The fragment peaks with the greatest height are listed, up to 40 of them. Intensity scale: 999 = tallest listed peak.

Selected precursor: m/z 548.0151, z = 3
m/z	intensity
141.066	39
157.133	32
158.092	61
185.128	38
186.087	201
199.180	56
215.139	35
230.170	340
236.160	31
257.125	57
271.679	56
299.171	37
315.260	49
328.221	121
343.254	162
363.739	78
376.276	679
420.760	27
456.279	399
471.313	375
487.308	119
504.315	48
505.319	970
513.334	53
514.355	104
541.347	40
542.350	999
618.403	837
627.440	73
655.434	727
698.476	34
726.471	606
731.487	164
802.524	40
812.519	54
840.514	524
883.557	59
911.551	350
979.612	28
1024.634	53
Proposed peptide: (tmt)-LQALANALLEK(tmt) (99%)
Mods: a TMT 6/10/11-plex tag on the N-terminus and a TMT 6/10/11-plex tag on K11 | Elemental formula: C69[13C]8H134N16[15N]2O20 | Precursor mass error: +0.2 ppm | Intensity explained: 88% | Backbone bonds with an ion: 10 of 10 | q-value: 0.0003 | Protein match: Mitochondrial inner membrane m-AAA protease component paraplegin (SPG7, Q9UQ90) | Residues: 725-735
What each peak is:
157.133  internal AL-CO
158.092  internal AN-CO
185.128  internal AL
186.087  internal AN
230.170  intact tag
257.125  internal ANA
299.171  internal LAN
315.260  a1
343.254  b1
376.276  y1
471.313  b2
487.308  y2-H2O
505.319  y2
514.355  a3
542.350  b3
618.403  y3
627.440  a4
655.434  b4
698.476  a5
726.471  b5
731.487  y4
802.524  y5
812.519  a6
840.514  b6
883.557  a7
911.551  b7
1024.634  b8

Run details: Sample species: Homo sapiens. Sample conditions: material: lung tissue; clinical group: never-smoker lung adenocarcinoma without EGFR or ALK alteration; extract: tryptic peptides, high-pH reversed-phase fraction, global proteome; fraction: 5. The sample was digested using trypsin. The mass spectrometer used was Q Exactive, with HCD as the fragmentation method.